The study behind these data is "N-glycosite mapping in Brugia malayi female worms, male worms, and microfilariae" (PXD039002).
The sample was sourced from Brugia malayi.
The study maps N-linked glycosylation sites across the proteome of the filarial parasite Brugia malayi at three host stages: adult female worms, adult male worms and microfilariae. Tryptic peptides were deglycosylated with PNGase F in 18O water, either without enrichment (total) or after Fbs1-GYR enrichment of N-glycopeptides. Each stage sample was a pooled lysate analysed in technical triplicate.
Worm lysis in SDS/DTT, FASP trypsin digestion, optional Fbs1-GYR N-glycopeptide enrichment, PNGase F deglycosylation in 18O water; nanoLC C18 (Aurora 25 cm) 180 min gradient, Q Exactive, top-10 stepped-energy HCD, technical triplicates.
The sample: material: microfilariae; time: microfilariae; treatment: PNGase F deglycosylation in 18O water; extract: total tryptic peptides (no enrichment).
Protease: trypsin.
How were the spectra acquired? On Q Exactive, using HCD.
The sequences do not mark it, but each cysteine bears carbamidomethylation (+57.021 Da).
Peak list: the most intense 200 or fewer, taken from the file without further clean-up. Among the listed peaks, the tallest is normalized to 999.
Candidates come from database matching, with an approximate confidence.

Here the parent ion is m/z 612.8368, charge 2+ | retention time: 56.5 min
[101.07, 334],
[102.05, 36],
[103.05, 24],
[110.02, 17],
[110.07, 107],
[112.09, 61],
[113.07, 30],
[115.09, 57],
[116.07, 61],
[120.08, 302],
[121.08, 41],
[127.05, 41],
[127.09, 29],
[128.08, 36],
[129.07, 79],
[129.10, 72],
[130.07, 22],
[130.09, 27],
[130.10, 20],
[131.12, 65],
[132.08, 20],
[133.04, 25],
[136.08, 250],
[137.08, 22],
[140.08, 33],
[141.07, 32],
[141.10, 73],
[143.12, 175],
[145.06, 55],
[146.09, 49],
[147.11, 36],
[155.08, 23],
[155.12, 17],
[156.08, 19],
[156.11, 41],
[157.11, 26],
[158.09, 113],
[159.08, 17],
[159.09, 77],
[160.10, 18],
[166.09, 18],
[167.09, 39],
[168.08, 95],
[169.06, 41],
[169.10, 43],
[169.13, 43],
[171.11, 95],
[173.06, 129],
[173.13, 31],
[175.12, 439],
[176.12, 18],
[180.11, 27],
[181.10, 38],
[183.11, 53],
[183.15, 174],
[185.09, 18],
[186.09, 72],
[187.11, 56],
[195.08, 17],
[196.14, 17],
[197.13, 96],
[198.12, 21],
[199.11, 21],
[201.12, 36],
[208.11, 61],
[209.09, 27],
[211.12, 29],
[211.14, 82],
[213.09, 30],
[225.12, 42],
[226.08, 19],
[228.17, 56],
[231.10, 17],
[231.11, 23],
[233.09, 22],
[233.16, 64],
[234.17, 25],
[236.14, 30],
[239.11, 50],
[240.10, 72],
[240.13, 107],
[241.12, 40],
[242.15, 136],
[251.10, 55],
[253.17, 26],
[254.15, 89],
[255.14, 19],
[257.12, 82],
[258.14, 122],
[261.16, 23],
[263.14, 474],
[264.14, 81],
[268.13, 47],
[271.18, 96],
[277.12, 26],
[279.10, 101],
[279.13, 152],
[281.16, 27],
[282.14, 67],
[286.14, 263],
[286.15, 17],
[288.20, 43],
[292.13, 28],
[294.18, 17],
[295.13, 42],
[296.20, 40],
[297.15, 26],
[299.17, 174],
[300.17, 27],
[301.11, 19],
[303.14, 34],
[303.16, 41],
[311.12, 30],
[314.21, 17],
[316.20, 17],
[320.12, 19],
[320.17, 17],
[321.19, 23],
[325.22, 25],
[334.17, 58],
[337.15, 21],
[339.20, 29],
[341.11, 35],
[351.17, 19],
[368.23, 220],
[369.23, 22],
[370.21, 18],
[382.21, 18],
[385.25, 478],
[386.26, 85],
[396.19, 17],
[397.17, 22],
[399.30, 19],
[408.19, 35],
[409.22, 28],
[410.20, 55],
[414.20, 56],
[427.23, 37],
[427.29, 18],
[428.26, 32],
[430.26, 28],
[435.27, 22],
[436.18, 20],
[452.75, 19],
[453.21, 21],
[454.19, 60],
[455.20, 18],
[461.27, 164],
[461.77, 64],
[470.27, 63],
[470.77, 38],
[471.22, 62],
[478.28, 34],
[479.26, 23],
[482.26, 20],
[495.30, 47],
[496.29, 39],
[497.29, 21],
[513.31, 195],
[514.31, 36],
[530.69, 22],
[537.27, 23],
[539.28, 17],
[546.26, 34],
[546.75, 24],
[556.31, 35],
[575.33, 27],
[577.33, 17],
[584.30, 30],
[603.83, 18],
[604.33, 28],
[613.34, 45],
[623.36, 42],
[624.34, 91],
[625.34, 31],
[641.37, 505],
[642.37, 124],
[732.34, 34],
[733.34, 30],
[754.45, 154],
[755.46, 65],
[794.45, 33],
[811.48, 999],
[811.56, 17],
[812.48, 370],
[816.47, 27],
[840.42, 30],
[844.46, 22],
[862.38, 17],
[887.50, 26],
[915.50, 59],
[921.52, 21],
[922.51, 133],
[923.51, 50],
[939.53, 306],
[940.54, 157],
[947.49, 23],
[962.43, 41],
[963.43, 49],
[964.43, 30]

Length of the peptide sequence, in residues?
11 residues in total.

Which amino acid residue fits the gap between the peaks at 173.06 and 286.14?
Subtraction gives 113.08, which matches the residue mass of leucine or isoleucine (L/I) (113.08).

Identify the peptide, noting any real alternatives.
DGLQGIQQPLR [99%]

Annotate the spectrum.
y7 at 811.48; y5 at 641.37; y3 at 385.25; y1 at 175.12; y7 13C at 812.48; imm. Q at 101.07; y8 at 939.53; b3 at 286.14; y3-NH3 at 368.23; y4 at 513.31; internal GL-CO at 143.12; internal PL-CO at 183.15; internal GLQ at 299.17; y8 13C at 940.54; y6 at 754.45; internal LQ at 242.15; y8-NH3 at 922.51; b2 at 173.06; y5 13C at 642.37; a3 at 258.14; y1-NH3 at 158.09; y2-NH3 at 271.18; internal GL at 171.11; y5-NH3 at 624.34; y3 13C at 386.26; internal QQ at 257.12; internal PL at 211.14; internal QG at 186.09; y6 13C at 755.46; y8++ at 470.27; b5 at 471.22; imm. R-NH3 at 112.09; b5-NH3 at 454.19; b4 at 414.20; a2 at 145.06; y8-NH3 13C at 923.51; y4-H2O at 495.30; b3-H2O at 268.13; y2 at 288.20; y4-NH3 at 496.29; y8++ 13C at 470.77; internal QGIQ at 427.23; y4 13C at 514.31; a6 at 556.31; y7-NH3 at 794.45; y5-NH3 13C at 625.34; b6 at 584.30; b8 at 840.42; internal QPL at 339.20; internal GLQ 13C at 300.17; y1-H2O at 157.11; y5++ at 321.19; b4-NH3 at 397.17; y3-NH3 13C at 369.23; y4-NH3 13C at 497.29; b5-H2O at 453.21; p-H2O++ at 603.83; b5-NH3 13C at 455.20; internal IQQ at 370.21; y1 13C at 176.12; b4-H2O at 396.19